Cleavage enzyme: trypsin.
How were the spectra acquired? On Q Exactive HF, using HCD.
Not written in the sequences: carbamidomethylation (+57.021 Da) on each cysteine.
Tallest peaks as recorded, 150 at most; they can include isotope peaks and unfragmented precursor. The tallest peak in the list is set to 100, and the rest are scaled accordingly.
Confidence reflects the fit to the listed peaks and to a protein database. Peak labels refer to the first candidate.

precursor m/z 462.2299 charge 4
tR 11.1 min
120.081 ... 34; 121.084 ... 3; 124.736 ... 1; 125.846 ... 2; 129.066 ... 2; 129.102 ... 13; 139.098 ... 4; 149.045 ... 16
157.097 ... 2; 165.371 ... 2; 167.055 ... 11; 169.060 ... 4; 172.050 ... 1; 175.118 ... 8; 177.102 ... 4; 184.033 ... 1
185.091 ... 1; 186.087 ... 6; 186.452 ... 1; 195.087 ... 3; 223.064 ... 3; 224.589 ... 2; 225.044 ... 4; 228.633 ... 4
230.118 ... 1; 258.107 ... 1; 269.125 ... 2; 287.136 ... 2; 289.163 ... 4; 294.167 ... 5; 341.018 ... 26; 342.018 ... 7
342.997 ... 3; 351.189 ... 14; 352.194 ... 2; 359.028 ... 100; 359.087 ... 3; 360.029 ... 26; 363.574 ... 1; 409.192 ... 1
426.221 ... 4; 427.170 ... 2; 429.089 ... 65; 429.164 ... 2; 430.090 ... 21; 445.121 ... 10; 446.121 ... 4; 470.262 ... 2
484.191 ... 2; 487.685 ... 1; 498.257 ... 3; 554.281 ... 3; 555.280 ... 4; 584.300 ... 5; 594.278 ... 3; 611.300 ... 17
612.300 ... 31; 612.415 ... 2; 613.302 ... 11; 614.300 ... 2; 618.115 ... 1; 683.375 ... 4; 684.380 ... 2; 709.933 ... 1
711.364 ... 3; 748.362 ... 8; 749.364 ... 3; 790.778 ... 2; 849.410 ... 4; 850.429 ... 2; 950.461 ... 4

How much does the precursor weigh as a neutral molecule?
That works out to 1844.890 Da: (m/z − 1.00728) × 4.

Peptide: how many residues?
Its length is 17 residues.

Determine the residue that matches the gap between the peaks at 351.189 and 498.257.
Gap 147.068: phenylalanine (F), residue mass 147.068.

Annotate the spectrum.
175.118 is y1, 289.163 is y2, 426.221 is y3, 554.281 is y4, 611.300 is y5, 748.362 is y6, 849.410 is y7, 950.461 is y8, 294.167 is b2, 351.189 is b3, 498.257 is b4, 555.280 is b5, 612.300 is b6, 711.364 is b7, 409.192 is y3-NH3, 269.125 is y4-NH3^2, 594.278 is y5-NH3, 470.262 is a4, 683.375 is a7, 287.136 is internal-GQT, 120.081 is imm F, 121.084 is imm F 13C, 352.194 is b3 13C, 613.302 is b6 13C, 614.300 is b6 13C2, 684.380 is a7 13C, 749.364 is y6 13C

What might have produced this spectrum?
{"RHGFGGVGQTTHGQHNR": "confident, 99%"}

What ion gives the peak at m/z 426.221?
For m/z 426.221, the assignment is y3: the last 3 residues (HNR), charge 1+.